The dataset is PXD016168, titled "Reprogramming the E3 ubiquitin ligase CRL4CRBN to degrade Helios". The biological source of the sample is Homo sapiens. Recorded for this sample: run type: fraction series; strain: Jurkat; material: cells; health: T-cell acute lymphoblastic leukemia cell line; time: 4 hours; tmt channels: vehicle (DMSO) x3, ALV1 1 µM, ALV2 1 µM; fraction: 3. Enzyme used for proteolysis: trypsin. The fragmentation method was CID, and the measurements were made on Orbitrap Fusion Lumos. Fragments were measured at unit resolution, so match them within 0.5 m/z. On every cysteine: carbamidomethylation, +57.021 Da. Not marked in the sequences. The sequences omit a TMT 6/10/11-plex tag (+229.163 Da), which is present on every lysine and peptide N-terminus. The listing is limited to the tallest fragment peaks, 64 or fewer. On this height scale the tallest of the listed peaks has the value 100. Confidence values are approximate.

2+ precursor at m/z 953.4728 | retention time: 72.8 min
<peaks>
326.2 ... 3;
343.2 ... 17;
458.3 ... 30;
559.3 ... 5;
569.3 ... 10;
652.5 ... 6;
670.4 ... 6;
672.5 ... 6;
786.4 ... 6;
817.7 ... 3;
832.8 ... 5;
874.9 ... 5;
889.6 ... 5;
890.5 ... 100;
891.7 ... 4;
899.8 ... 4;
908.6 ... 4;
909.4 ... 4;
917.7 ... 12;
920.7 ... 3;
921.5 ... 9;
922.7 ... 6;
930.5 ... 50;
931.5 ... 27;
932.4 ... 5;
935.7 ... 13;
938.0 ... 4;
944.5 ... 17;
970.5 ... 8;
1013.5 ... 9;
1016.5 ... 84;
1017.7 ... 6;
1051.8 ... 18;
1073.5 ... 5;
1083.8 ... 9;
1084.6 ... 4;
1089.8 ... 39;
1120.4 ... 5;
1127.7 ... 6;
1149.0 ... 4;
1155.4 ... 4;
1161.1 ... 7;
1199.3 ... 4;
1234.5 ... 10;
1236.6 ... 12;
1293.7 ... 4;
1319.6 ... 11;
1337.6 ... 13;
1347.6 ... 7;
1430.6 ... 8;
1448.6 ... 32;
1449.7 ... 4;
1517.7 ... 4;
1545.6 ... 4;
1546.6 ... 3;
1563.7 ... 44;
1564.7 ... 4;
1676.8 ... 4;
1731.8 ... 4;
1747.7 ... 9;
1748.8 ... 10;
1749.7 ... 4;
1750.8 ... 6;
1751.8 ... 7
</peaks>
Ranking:
1. IDTLNS[+27.9949]DGYTPEPAR 0.90
Modified residues: formylation on S6
Chemical formula: C79[13C]4H129N20[15N]O30
Bonds covered: 10 of 14
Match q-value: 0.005
Source protein: Tyrosine-protein kinase ZAP-70 (ZAP70, P43403)
Location: 284-298
Taxon: Homo sapiens
Order not fixed by the main ion series: S6-D7, P11-A14
Explained peaks:
y5 569.3
y6 670.4
y8 890.5
y10 1120.4
y11 1234.5
y12 1347.6
y13 1448.6
y14 1563.7
b2 458.3
b3 559.3
b4 672.5
b5 786.4
b7 1016.5
b8 1073.5
b9 1236.6
b10 1337.6
b14 1731.8
y3-17 326.2
y6-18 652.5
y13-18 1430.6
b10-18 1319.6
y3 or b1 343.2
precursor-18^2+ 944.5
y8 M+1 891.7
b7 M+1 1017.7
y13 M+1 1449.7
y14 M+1 1564.7